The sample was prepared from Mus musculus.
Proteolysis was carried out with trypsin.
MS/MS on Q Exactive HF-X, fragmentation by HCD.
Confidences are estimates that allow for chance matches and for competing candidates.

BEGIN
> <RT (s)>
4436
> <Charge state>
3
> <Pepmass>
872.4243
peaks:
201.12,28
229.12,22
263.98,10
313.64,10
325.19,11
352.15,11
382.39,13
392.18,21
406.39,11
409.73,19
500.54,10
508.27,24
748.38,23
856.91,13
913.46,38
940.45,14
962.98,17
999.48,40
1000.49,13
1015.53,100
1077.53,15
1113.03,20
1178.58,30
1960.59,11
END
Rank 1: DLYANNVLSGGTTMYPGIADRMQK [fairly high, 90%]
Mods: none; Elemental formula: C112H179N31O37S2; Precursor error: -0.3 ppm; Intensity explained: 55%; Cleavages seen: 7 of 23; Residues the ladder does not order: D1-L2, A4-N6, S9-Y15, P16-I18, A19-K24
Identified fragments: 1015.53 [y9], 913.46 [y17²⁺], 201.12 [a2], 508.27 [y9²⁺], 748.38 [y6], 229.12 [b2], 392.18 [b3], 962.98 [y18²⁺], 856.91 [y16²⁺]